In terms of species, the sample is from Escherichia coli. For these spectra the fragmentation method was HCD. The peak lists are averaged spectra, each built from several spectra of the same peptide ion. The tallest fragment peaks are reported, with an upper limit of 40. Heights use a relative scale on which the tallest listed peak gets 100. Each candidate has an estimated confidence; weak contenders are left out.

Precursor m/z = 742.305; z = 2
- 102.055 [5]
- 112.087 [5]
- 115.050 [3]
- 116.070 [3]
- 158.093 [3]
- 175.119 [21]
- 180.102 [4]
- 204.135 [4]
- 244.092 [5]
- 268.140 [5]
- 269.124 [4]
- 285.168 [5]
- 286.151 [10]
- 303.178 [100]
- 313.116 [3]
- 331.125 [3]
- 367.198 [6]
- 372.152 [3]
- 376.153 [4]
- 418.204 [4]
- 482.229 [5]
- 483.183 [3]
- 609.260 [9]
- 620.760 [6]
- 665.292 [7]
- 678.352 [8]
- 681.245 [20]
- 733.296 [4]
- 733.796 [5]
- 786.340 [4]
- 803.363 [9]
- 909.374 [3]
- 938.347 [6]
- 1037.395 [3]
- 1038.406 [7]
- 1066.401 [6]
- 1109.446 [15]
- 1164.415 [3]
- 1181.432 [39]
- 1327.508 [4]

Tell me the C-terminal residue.
Arginine, i.e. R.

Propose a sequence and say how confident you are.
1. GGESVNDQGAEDQR plus a sodium ion in place of a proton (+21.982 Da), site not determined 99%

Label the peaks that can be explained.
175.119,y1
303.178,y2
418.204,y3
803.363,y7
620.760,y11^2
115.050,b2
244.092,b3
331.125,b4
681.245,b7
1066.401,b11
1181.432,b12
158.093,y1-NH3
285.168,y2-H2O
286.151,y2-NH3
786.340,y7-NH3
1037.395,y9-NH3
313.116,b4-H2O
1164.415,b12-NH3
1038.406,a11
733.296,precursor-H2O^2
733.796,precursor-NH3^2
102.055,immonium E
112.087,immonium R-NH3